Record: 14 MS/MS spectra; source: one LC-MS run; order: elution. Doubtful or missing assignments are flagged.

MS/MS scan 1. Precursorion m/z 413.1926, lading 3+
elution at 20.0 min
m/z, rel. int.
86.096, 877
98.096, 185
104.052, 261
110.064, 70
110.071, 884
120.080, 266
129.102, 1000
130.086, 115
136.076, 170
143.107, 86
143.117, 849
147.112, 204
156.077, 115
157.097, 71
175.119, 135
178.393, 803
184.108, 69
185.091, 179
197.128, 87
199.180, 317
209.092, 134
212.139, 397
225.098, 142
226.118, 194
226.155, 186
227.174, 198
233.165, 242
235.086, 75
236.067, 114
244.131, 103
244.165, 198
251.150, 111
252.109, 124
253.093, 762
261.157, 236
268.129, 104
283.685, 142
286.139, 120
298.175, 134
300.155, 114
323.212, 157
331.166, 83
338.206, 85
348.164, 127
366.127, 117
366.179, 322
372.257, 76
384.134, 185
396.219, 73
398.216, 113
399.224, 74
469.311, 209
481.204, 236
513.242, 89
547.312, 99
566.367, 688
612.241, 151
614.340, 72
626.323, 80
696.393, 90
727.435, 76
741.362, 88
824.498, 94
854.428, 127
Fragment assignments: [(129.102, "y1-H2O"), (110.071, "imm. H"), (86.096, "imm. L/I"), (366.179, "int DHL"), (104.052, "imm. M"), (261.157, "y2"), (481.204, "int DHLD"), (147.112, "y1"), (384.134, "b3"), (612.241, "b5"), (854.428, "y7"), (366.127, "b3-H2O"), (130.086, "y1-NH3"), (398.216, "y3"), (244.131, "y2-NH3"), (513.242, "y4"), (741.362, "y6"), (626.323, "y5")]
Interpretation: MDHLDIDHNK, probability 98%

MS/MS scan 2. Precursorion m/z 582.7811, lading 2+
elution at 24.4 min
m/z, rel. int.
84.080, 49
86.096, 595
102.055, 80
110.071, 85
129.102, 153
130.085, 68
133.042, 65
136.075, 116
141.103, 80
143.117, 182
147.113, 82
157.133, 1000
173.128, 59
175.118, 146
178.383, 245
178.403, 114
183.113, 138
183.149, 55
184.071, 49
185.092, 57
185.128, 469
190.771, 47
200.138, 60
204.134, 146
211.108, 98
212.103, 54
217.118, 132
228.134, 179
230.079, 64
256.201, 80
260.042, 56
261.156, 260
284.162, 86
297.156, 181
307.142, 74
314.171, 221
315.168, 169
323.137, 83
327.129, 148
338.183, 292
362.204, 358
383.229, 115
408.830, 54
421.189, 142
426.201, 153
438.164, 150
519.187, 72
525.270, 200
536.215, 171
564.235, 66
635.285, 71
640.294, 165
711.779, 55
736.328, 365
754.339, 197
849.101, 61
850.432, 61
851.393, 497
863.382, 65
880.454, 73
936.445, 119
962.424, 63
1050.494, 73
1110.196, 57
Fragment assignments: no ion series assigned
Interpretation: unidentified

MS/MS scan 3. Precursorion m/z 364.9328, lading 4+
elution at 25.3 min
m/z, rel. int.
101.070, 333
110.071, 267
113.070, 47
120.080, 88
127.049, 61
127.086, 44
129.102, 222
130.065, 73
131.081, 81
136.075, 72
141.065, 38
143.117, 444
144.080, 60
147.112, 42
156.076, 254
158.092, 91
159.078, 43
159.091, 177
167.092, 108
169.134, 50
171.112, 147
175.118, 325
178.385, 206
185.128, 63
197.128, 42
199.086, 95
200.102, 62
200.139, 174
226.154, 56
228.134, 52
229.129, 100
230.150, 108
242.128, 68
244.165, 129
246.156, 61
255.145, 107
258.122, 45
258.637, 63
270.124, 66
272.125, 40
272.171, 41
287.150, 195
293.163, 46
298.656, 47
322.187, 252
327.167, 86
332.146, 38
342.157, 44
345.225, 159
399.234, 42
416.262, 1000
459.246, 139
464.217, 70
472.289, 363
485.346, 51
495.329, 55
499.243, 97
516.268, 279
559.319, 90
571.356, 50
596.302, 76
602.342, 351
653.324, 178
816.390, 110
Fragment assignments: [(143.117, "a2"), (101.070, "imm. Q"), (175.118, "y1"), (516.268, "y3"), (110.071, "imm. H"), (322.187, "y2"), (653.324, "y4"), (171.112, "b2"), (816.390, "y5"), (499.243, "y3-NH3"), (158.092, "y1-NH3"), (120.080, "imm. F"), (327.167, "y4^2"), (136.075, "imm. Y"), (464.217, "y6-NH3^2"), (258.637, "y3^2"), (272.125, "int VGD")]
Interpretation: AVVGDAQYHH[+57.0215]FR, probability 65% or AVVGDAQYH[+57.0215]HFR, probability 5% or something else, probability 30%
The site of the modification is ambiguous.

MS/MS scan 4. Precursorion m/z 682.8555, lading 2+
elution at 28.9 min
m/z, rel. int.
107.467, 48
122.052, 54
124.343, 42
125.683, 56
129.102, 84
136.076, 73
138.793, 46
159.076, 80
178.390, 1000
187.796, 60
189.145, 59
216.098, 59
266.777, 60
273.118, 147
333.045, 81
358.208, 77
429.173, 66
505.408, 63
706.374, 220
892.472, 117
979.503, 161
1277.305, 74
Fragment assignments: [(706.374, "y8"), (979.503, "y11"), (273.118, "b4"), (892.472, "y10"), (129.102, "y1-H2O"), (159.076, "b2"), (216.098, "b3")]
Interpretation: TGGGLSSVGGGSSTIK, probability 90%

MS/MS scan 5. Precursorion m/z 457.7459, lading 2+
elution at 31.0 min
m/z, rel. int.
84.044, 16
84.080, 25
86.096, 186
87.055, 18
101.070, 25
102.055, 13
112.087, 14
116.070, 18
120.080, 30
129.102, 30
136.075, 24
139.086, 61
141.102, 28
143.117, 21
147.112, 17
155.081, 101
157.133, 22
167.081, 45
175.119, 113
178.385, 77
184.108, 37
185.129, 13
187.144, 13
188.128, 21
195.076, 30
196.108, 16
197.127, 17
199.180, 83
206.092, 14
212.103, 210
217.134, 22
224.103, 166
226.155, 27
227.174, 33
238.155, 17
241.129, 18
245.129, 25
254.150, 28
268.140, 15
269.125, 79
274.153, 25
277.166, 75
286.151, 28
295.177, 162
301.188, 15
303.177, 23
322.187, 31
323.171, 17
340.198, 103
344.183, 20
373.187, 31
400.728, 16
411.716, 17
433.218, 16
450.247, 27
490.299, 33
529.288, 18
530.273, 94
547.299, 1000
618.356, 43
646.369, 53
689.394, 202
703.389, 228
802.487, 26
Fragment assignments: [(547.299, "y4"), (703.389, "y6"), (212.103, "b2"), (175.119, "y1"), (155.081, "int PG"), (530.273, "y4-NH3"), (269.125, "b3"), (646.369, "y5"), (184.108, "a2"), (373.187, "int PFQ"), (120.080, "imm. F"), (254.150, "int PGV"), (286.151, "y2-NH3"), (450.247, "y3"), (245.129, "int PF"), (274.153, "y4^2"), (101.070, "imm. Q"), (303.177, "y2"), (217.134, "int PF-CO"), (87.055, "a1"), (241.129, "a3"), (529.288, "y4-H2O"), (197.127, "int VP"), (84.044, "imm. Q-NH3"), (400.728, "y7^2"), (433.218, "y3-NH3"), (112.087, "imm. R-NH3")]
Interpretation: [+57.0215]-GPGVPFQR, probability 85% or something else, probability 15%

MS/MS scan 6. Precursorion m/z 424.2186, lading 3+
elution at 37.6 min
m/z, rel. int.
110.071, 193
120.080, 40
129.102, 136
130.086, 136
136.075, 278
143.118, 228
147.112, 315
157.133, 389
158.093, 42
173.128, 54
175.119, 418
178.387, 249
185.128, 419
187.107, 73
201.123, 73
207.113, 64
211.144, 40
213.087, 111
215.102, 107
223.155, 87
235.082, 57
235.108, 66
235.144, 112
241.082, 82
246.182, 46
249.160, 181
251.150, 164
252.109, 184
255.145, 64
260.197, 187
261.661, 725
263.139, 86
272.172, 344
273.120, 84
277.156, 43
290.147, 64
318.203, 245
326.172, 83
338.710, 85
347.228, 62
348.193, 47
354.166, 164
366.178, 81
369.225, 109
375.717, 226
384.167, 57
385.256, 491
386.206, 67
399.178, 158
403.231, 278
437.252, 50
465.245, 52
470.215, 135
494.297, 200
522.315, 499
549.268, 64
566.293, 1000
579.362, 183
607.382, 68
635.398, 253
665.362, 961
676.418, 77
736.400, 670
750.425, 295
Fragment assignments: [(147.112, "y1"), (110.071, "imm. H"), (252.109, "b2"), (399.178, "b3"), (129.102, "y1-H2O"), (130.086, "y1-NH3"), (470.215, "b4"), (386.206, "y10^3"), (347.228, "y3"), (235.082, "b2-NH3"), (246.182, "y2"), (120.080, "imm. F")]
Interpretation: NHFAPDELTVK, probability 90%

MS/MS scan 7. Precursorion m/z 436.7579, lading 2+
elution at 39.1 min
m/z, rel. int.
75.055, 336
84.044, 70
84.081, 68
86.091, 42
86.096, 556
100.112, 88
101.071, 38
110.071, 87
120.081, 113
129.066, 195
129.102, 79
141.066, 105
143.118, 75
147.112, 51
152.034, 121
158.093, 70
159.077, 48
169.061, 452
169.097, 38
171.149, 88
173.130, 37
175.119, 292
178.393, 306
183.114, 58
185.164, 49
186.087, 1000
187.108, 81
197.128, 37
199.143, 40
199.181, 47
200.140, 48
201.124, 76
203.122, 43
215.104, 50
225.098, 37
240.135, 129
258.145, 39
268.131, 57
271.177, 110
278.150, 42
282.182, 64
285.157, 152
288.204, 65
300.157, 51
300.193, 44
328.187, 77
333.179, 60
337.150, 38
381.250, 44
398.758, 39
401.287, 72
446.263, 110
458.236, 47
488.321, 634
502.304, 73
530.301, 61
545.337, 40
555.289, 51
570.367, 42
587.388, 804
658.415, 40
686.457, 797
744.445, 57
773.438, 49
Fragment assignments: [(86.096, "imm. L/I"), (446.263, "y3"), (187.108, "a2"), (129.102, "y1-H2O"), (328.187, "b3"), (84.081, "imm. K-NH3"), (333.179, "y2"), (147.112, "y1"), (215.104, "b2"), (773.438, "y6"), (300.193, "a3"), (658.415, "y5"), (545.337, "y4")]
Interpretation: VDLVLE[+57.0215]K, probability 40% or something else, probability 60%

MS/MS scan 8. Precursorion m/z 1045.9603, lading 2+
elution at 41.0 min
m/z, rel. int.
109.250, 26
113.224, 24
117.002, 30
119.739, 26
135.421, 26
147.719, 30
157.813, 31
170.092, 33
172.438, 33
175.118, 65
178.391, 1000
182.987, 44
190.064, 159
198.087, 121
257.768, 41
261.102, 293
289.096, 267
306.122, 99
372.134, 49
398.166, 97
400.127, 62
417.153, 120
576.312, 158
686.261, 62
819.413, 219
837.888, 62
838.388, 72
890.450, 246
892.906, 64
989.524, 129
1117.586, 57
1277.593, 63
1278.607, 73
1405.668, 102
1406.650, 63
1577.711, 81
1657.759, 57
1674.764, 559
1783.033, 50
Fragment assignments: [(1674.764, "y16"), (261.102, "a2"), (289.096, "b2"), (890.450, "y9"), (819.413, "y8"), (190.064, "a1"), (576.312, "y6"), (989.524, "y10"), (417.153, "b3"), (1405.668, "y13"), (398.166, "int QPGD"), (1577.711, "y15"), (1278.607, "y12 M+1"), (838.388, "y16^2 M+1"), (175.118, "y1"), (892.906, "y17-H2O^2"), (1277.593, "y12"), (837.888, "y16^2"), (686.261, "b6"), (400.127, "b3-NH3"), (1117.586, "y11"), (1657.759, "y16-NH3")]
Interpretation: [+57.0215]-C[+57.0215]AQPGDQC[+57.0215]QVAGWGTTAAR, probability 70% or something else, probability 30%

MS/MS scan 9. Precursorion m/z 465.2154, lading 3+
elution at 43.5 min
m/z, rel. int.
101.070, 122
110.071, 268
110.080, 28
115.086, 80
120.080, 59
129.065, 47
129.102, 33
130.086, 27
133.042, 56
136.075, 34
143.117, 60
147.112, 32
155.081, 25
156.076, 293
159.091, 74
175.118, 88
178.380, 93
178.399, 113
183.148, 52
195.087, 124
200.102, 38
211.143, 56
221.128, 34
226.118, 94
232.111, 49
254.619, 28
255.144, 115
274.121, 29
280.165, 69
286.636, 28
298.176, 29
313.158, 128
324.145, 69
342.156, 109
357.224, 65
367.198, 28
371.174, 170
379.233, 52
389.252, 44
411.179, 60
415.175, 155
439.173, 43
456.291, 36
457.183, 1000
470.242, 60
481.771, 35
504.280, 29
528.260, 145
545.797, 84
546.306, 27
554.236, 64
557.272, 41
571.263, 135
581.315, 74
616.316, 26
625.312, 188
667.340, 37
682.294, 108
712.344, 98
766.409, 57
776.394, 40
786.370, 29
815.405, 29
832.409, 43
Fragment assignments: [(457.183, "b4"), (156.076, "y1"), (110.071, "imm. H"), (625.312, "y5"), (371.174, "int PLC[+57.0215]"), (415.175, "y3"), (528.260, "y4"), (313.158, "y5^2"), (195.087, "b2"), (101.070, "imm. Q"), (255.144, "y2"), (342.156, "b3"), (682.294, "b6"), (712.344, "y6"), (226.118, "int PQ"), (280.165, "int SPL-H2O"), (324.145, "b3-H2O"), (554.236, "b5"), (470.242, "int PLC[+57.0215]V"), (120.080, "imm. F"), (211.143, "int PL"), (133.042, "imm. C(cam)"), (183.148, "int PL-CO"), (439.173, "b4-H2O"), (298.176, "int SPL"), (274.121, "int LC[+57.0215]")]
Interpretation: HGFDPQSPLC[+57.0215]VH, probability 99%

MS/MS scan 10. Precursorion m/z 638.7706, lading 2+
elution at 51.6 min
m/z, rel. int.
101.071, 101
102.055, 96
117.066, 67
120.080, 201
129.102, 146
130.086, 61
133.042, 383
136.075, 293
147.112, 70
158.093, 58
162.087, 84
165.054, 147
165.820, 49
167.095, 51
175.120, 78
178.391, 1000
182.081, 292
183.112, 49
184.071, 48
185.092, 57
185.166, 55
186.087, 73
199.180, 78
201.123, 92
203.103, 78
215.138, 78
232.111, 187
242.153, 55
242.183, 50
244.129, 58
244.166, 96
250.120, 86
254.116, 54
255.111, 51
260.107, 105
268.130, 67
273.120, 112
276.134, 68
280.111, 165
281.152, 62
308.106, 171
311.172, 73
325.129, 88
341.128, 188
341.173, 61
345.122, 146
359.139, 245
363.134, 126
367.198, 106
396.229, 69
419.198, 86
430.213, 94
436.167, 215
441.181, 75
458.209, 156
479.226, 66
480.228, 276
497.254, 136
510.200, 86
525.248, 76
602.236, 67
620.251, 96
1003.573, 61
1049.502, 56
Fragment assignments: [(133.042, "imm. C(cam)"), (136.075, "imm. Y"), (182.081, "y1"), (120.080, "imm. F"), (345.122, "b3-H2O"), (363.134, "b3"), (101.071, "imm. Q"), (620.251, "b5-H2O"), (510.200, "b4"), (203.103, "b2"), (441.181, "y3"), (281.152, "y2"), (185.092, "b2-H2O")]
Interpretation: TTC[+57.0215]FQPTC[+57.0215]VY, probability 99%

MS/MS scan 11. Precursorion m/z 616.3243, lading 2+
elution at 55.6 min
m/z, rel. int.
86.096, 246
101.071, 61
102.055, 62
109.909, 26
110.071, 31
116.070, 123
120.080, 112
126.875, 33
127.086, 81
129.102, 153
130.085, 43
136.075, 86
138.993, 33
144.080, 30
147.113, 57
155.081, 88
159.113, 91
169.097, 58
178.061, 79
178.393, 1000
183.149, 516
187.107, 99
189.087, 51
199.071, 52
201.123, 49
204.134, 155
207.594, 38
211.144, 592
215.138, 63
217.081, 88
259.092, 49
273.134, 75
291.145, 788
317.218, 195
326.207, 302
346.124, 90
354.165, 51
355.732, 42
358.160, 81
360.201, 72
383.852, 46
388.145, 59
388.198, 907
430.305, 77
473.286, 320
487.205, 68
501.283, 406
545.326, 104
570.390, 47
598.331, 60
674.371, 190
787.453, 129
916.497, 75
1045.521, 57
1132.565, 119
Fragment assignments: no ion series assigned
Interpretation: unidentified

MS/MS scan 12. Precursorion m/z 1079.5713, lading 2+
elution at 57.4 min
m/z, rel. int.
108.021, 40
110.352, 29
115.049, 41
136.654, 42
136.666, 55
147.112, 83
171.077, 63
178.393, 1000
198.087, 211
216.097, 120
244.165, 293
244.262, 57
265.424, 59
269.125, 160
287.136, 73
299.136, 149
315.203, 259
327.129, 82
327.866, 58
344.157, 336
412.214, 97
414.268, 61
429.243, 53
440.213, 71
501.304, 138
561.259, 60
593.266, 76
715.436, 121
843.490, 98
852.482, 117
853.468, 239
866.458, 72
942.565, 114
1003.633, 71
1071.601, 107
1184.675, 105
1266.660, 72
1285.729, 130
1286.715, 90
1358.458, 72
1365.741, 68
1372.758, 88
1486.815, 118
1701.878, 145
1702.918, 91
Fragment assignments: [(344.157, "b4"), (244.165, "y2"), (315.203, "y3"), (198.087, "b2-H2O"), (269.125, "b3-H2O"), (1701.878, "y16"), (501.304, "y5"), (1285.729, "y12"), (715.436, "y7"), (216.097, "b2"), (1486.815, "y14"), (942.565, "y9"), (1071.601, "y10"), (1184.675, "y11"), (843.490, "y8"), (1372.758, "y13"), (147.112, "y1"), (287.136, "b3"), (414.268, "y4"), (115.049, "b1")]
Interpretation: [+57.0215]-GTAGLSQNSTLEVQTLSVAPK, probability 80% or something else, probability 20%

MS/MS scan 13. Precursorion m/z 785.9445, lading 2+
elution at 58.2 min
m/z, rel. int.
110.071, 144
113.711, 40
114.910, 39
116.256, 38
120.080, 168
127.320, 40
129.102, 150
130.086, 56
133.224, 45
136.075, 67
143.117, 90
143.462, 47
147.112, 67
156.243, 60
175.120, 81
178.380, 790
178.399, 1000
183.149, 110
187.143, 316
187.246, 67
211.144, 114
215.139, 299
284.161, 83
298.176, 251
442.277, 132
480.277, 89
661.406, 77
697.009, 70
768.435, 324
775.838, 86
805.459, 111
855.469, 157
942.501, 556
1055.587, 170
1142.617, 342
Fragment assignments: [(942.501, "y10"), (1142.617, "y12"), (768.435, "y8"), (187.143, "a2"), (215.139, "b2"), (298.176, "b3-H2O"), (1055.587, "y11"), (855.469, "y9"), (442.277, "y4"), (211.144, "int PI"), (183.149, "int PI-CO"), (175.120, "y1")]
Interpretation: TLTISISSPASAPIGR, probability 99%

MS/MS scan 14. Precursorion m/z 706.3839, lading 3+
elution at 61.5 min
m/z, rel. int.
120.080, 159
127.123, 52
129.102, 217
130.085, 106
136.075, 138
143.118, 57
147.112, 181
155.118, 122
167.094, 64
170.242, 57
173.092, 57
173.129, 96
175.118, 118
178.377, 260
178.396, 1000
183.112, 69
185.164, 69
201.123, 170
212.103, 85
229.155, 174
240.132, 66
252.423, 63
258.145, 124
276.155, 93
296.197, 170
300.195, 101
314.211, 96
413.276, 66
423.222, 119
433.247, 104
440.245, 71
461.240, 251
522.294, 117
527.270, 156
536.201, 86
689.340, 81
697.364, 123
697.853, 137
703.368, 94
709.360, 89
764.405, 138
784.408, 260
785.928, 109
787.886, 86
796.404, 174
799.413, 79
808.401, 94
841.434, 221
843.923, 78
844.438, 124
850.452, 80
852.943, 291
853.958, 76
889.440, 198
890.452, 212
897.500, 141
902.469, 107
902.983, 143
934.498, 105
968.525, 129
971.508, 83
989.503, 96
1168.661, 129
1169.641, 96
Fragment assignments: [(852.943, "y17^2"), (784.408, "y8"), (796.404, "y16^2"), (201.123, "b2"), (296.197, "b3-H2O"), (527.270, "y5"), (897.500, "y9"), (1168.661, "y12"), (968.525, "y10"), (844.438, "y17-NH3^2"), (258.145, "int IGS"), (175.118, "y1"), (902.469, "y18^2"), (300.195, "int SLV"), (314.211, "b3"), (173.129, "a2"), (709.360, "y7-H2O"), (787.886, "y16-NH3^2"), (843.923, "y17-H2O^2"), (440.245, "y4"), (183.112, "b2-H2O"), (413.276, "b4")]
Interpretation: ISLVLGGDH[+57.0215]SLAIGSISGHAR, probability 60% or ISLVLGGD[+57.0215]HSLAIGSISGHAR, probability 10% or something else, probability 30%
The site of the modification is ambiguous.

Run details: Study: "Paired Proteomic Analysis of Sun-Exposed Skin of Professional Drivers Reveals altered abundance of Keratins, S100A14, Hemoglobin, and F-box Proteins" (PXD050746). This one is from Homo sapiens. Recorded for this sample: material: facial skin (microdermabrasion sample). The digestion used trypsin. Measured on Orbitrap Fusion Lumos (HCD).